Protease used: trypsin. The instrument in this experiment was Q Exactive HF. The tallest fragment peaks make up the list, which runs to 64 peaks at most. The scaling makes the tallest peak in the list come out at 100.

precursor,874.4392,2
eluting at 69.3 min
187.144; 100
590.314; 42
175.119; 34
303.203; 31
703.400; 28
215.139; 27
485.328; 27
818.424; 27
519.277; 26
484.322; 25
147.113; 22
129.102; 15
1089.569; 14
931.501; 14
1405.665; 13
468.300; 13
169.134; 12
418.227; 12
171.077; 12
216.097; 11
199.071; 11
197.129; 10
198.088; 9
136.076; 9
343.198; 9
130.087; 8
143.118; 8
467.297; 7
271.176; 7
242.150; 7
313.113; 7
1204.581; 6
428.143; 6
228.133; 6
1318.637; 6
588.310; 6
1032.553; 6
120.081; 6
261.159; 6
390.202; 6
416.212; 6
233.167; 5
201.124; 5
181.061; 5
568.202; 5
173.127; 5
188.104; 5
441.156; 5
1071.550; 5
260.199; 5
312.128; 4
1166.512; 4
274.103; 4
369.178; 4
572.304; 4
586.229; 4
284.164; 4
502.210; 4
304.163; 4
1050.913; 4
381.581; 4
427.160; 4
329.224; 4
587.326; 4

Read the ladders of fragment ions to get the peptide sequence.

The neutral mass of the precursor (m/z 874.4392, 2+) is 1746.864 Da.

y series, read from the C-terminus, beginning at water plus a proton (19.018):
y1 147.113: +128.095 = K
y(n) 303.203: +156.090 = a gap, perhaps R, or G + V
y(n) 418.227: +115.024 = D
y(n) 519.277: +101.050 = T
y(n) 590.314: +71.037 = A
y(n) 703.400: +113.086 = L/I
y(n) 818.424: +115.024 = D
y(n) 931.501: +113.077 = L/I
y(n) 1032.553: +101.052 = T
y(n) 1089.569: +57.016 = G
y(n) 1318.637: +229.068 = a gap, perhaps D + N
y(n) 1405.665: +87.028 = S
Last y -> MH+ (whole peptide): 342.21 = an unread stretch

b series read N-terminus first; origin at a proton (1.007):
b2 215.139: +214.132 = a gap, perhaps L/I + T
b3 343.198: +128.059 = Q

The steps fix (214.132 Da)QS(229.068 Da)GTLDLATD(156.090 Da)K, where a mass stands for residues that they leave open. Leu and Ile weigh the same, so both are written L.

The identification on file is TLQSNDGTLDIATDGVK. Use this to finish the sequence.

214.132 = TL (calculated 214.132)
229.068 = ND (calculated 229.070)
156.090 = GV (calculated 156.090)
The peptide's calculated mass is 1746.864 Da.

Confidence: high, 99%
Explained peaks: y1-H2O = 129.102, y1-NH3 = 130.087, y1 = 147.113, a2 = 187.144, internal QS-CO = 188.104, b2-H2O = 197.129, internal QS-H2O = 198.088, b2 = 215.139, internal QS = 216.097, internal LQ = 242.150, internal DGT = 274.103, y3 = 303.203, b3 = 343.198, y4 = 418.227, y5 = 519.277, y6-H2O = 572.304, y6 = 590.314, y7 = 703.400, y8 = 818.424, y9 = 931.501, y10 = 1032.553, y11-H2O = 1071.550, y11 = 1089.569, y13 = 1318.637, y14 = 1405.665